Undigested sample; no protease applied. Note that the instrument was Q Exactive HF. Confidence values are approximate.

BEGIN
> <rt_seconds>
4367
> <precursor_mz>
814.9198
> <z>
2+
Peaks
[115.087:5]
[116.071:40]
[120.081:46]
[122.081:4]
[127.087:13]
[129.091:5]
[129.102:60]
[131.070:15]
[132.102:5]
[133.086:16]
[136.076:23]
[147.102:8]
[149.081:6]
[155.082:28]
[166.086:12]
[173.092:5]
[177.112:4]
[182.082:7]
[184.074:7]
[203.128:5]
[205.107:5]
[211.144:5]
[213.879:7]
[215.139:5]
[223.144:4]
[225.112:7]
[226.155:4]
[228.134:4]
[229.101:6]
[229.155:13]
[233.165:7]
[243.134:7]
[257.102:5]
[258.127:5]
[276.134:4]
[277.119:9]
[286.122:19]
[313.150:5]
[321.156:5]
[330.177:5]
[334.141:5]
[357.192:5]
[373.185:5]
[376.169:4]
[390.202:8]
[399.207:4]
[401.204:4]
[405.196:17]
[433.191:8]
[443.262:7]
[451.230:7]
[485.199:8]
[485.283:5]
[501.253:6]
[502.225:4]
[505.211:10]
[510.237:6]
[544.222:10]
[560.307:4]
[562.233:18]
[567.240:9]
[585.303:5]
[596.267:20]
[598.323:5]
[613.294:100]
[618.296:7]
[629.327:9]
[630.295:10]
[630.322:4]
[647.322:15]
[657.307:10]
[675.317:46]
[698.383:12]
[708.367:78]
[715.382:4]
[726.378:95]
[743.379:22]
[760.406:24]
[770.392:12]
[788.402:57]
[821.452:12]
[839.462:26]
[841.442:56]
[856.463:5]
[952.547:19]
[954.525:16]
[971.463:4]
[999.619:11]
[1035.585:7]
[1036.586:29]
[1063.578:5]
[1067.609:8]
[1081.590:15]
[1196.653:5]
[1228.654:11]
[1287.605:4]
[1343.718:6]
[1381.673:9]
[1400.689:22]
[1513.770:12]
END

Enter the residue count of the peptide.
It has 15 residues.

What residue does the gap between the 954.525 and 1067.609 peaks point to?
The spacing comes out at 113.084. That corresponds to leucine or isoleucine (L/I), residue mass 113.084.

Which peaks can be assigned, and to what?
y1 +P at 116.071, y2 +I at 229.155, y8 at 841.442, y9 +L at 954.525, y10 +L at 1067.609, y11 +E at 1196.653, y12 +F at 1343.718, b2 +GP at 155.082, b3 +M at 286.122, b4 +F at 433.191, b5 +E at 562.233, b6 +L at 675.317, b7 +L at 788.402, b13 at 1400.689, b14 +I at 1513.770, y2-18 at 211.144, y7-18 at 726.378, b5-18 at 544.222, b6-18 at 657.307, b7-18 at 770.392, a2 at 127.087, a3 at 258.127, a4 at 405.196, a6 at 647.322, a7 at 760.406, internal-SNK at 330.177, internal-PMF at 376.169, internal-FEL at 390.202, internal-SNKI at 443.262, internal-PGESN at 485.199, internal-PMFE at 505.211, internal-PGESNK at 613.294, internal-PMFEL at 618.296, immonium F at 120.081

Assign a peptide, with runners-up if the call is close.
GPMFELLPGESNKIP
Estimated confidence: high, 99%

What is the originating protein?
Serglycin (SRGN, P10124, Homo sapiens), residues 54 to 68.

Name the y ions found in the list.
y1, y2, y8, y9, y10, y11 and y12.

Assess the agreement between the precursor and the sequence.
We calculate m/z 814.9213, so the error is -1.8 ppm.

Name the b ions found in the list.
b2, b3, b4, b5, b6, b7, b13 and b14.